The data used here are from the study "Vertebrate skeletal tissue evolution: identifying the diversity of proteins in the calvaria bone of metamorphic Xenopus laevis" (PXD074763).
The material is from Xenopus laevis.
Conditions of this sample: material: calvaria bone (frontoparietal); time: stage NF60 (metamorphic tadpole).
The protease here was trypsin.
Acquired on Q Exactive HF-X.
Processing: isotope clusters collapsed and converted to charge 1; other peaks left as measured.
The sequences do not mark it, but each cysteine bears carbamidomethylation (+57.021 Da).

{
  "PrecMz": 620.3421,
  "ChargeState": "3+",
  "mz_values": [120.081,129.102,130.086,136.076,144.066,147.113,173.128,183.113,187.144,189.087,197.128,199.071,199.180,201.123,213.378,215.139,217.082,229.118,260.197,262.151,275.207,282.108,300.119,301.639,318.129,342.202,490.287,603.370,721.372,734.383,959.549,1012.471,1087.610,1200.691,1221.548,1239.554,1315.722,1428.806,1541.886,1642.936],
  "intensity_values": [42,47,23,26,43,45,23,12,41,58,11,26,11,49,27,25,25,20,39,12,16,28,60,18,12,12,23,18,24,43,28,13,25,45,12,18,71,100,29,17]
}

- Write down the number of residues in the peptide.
  Its length is 16 residues.

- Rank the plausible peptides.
  DTTLLDLQNNKITEIK (firm, 99%)

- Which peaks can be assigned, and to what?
  129.10 → y1-H2O
130.09 → y1-NH3
147.11 → y1
187.14 → int(TL-CO)
189.09 → a2
197.13 → int(TL-H2O)
199.07 → b2-H2O
201.12 → int(LD-CO)
215.14 → int(TL)
217.08 → b2
229.12 → int(LD)
260.20 → y2
300.12 → b3-H2O
318.13 → b3
342.20 → int(LLD)
490.29 → y4
603.37 → y5
959.55 → y8
1087.61 → y9
1200.69 → y10
1315.72 → y11
1428.81 → y12
1541.89 → y13
1642.94 → y14

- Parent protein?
  Biglycan (bgn, Q9IB75), residues 91 to 106 (not unique: other genes encoding it, 3).